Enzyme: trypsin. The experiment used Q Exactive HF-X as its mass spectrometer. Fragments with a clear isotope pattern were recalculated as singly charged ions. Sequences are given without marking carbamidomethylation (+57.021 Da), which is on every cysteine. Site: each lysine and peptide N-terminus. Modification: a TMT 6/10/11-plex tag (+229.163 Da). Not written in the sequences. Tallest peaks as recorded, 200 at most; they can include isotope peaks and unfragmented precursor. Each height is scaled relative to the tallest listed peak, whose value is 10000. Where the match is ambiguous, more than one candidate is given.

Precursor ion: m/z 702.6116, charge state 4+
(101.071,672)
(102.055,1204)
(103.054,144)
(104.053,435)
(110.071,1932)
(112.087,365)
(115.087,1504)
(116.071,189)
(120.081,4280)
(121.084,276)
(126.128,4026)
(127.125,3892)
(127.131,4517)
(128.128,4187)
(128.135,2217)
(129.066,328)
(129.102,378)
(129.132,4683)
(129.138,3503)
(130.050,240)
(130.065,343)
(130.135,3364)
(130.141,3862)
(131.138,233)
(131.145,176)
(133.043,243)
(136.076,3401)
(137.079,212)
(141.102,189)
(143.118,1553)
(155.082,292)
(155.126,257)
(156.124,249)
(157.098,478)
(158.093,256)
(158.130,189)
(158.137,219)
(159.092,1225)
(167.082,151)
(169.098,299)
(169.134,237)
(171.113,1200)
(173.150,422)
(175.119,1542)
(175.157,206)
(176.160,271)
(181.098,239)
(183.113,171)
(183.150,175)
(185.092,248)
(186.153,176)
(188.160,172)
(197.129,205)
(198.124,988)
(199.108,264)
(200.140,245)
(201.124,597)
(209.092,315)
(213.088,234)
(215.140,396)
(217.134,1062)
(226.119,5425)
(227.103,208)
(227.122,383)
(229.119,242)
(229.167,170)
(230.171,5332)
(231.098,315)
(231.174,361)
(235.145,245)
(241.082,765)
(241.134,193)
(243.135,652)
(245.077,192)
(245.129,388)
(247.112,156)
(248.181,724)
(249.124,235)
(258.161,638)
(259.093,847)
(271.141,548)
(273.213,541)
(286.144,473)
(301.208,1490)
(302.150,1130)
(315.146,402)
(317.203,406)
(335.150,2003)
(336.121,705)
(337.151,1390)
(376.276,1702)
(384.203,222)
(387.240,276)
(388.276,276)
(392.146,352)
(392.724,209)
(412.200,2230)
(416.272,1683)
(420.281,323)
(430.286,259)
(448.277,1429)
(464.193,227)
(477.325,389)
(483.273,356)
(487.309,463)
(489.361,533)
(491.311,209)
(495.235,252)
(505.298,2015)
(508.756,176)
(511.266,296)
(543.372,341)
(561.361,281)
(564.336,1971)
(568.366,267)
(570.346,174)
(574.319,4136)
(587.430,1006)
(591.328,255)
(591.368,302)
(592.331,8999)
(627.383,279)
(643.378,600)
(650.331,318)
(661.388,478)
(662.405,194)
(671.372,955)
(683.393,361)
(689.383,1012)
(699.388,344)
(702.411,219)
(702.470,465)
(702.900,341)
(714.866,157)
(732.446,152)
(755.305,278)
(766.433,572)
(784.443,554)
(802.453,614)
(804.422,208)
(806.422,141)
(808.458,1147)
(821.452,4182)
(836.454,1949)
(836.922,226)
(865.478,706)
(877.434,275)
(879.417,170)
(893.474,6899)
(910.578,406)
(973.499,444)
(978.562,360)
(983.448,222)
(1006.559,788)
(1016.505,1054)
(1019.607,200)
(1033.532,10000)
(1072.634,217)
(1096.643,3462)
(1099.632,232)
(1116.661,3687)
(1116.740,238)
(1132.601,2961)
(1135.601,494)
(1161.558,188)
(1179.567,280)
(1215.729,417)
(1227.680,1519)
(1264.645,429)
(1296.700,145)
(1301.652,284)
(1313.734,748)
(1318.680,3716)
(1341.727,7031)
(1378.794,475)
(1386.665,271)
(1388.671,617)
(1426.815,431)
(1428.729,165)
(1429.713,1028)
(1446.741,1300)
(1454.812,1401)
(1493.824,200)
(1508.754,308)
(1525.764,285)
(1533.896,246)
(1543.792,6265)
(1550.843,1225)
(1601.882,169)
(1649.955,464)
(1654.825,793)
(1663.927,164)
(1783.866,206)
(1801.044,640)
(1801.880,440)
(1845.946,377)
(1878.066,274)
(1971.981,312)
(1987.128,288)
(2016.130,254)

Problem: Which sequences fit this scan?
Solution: AFGSPFGLEEPQWVPDKECR (high)

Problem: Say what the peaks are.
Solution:
immonium Q: 101.071
immonium E: 102.055
immonium R-NH3: 112.087
immonium F: 120.081
immonium F M+1: 121.084
reporter: 126.128
reporter: 127.125
reporter: 127.131
reporter: 128.128
reporter: 128.135
reporter: 129.132
reporter: 129.138
reporter: 130.135
reporter: 130.141
reporter: 131.138
reporter: 131.145
immonium C(cam): 133.043
int GL-CO: 143.118
int SP-CO: 157.098
y1-NH3: 158.093
immonium W: 159.092
int SP-H2O: 167.082
int VP-CO: 169.134
int GL: 171.113
y1: 175.119
int SP: 185.092
int VP: 197.129
int PQ-CO: 198.124
int EP-CO: 199.108
int EP-H2O: 209.092
int PD: 213.088
int LE-CO: 215.140
int PF-CO: 217.134
int PQ: 226.119
int EP: 227.103
int PQ M+1: 227.122
tag ion: 230.171
int EE-CO: 231.098
tag ion M+1: 231.174
int EE-H2O: 241.082
int LE: 243.135
int PF: 245.129
int EE: 259.093
a1: 273.213
b1: 301.208
int PFG: 302.150
int QW: 315.146
y2: 335.150
int PQW: 412.200
a2: 420.281
b2: 448.277
y3: 464.193
int KE: 487.309
b3: 505.298
y6-NH3^2: 508.756
int PQWV: 511.266
a4: 564.336
int PDK: 570.346
b4-H2O: 574.319
b4: 592.331
a5: 661.388
b5-H2O: 671.372
b5: 689.383
int PDKE: 699.388
y9-H2O^2: 714.866
y4-NH3: 804.422
a6: 808.458
y4: 821.452
b6: 836.454
y11^2: 836.922
a7: 865.478
b7: 893.474
a8: 978.562
b8: 1006.559
y6-NH3: 1016.505
y6: 1033.532
y7: 1132.601
b9: 1135.601
b10: 1264.645
y8-NH3: 1301.652
y8: 1318.680
y9-H2O: 1428.729
y9-NH3: 1429.713
y9: 1446.741
y10: 1543.792
y11-H2O: 1654.825
y12-H2O: 1783.866
y12: 1801.880
y14: 1971.981

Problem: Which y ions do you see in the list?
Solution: y1, y2, y3, y4, y6, y7, y8, y9, y10, y11, y12 and y14.

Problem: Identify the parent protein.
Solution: Zinc finger FYVE domain-containing protein 21 (ZFYVE21, Q9BQ24), residues 29 to 48.

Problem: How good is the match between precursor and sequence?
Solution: The error is +0.7 ppm relative to the theoretical m/z of 702.6111.